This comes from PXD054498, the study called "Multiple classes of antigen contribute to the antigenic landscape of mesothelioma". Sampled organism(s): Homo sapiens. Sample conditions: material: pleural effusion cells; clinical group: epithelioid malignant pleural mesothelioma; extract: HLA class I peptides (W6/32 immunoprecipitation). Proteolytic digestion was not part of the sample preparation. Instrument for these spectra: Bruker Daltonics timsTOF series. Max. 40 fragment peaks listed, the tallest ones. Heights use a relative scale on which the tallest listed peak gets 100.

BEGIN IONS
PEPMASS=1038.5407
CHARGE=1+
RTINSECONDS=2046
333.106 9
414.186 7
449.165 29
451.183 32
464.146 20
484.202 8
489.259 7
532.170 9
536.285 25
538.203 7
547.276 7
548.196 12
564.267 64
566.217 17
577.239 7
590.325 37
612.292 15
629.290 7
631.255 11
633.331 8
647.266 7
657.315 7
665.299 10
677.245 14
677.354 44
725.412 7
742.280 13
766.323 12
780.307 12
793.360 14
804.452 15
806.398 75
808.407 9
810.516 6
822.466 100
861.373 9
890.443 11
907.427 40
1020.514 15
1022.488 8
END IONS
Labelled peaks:
- y6, 725.412
- y7, 822.466
- b4, 451.183
- b5, 564.267
- b6, 677.354
- b7, 806.398
- b8, 907.427
- y7-H2O, 804.452
- a5, 536.285
- precursor-H2O, 1020.514
- int(PHILE), 590.325
Candidate sequences: {"SEPHILETL": "firm"}
Modifications: none; Theoretical neutral mass: 1037.5393 Da; Precursor error: -5.7 ppm; Matched intensity: 59%; Backbone bonds with an ion: 7 of 8; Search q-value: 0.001; From protein: Protein SON (SON, P18583); Residues: 197-205; Taxon: Homo sapiens; Order not fixed by the main ion series: S1-E2